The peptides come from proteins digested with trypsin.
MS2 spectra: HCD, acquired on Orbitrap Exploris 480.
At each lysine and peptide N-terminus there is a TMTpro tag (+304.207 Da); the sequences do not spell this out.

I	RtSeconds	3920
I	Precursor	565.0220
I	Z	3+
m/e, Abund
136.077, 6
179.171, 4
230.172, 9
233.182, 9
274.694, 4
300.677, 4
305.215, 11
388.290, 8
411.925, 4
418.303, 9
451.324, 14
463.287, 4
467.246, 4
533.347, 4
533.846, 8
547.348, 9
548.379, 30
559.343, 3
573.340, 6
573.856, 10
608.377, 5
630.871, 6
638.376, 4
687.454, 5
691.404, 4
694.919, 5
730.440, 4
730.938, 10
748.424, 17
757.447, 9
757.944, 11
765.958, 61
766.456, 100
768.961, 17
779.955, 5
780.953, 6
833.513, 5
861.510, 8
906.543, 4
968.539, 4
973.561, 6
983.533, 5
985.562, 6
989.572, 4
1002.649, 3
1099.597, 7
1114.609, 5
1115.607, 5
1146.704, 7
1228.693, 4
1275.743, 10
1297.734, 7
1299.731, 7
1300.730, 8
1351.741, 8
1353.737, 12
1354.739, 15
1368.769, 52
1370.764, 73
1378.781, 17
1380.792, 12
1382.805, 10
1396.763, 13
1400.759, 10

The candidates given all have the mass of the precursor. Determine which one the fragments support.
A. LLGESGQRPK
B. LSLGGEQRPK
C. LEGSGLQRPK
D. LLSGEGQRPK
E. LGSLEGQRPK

Result: C, LEGSGLQRPK.

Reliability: highly likely, 90%
Assignments:
451.324  y1
548.379  y2
274.694  y2(2+)
1002.649  y6
1146.704  y8
573.856  y8(2+)
1275.743  y9
638.376  y9(2+)
418.303  b1
547.348  b2
691.404  b4
748.424  b5
861.510  b6
989.572  b7
573.340  b8(2+)
687.454  y3-NH3
833.513  a6
559.343  precursor-NH3(3+)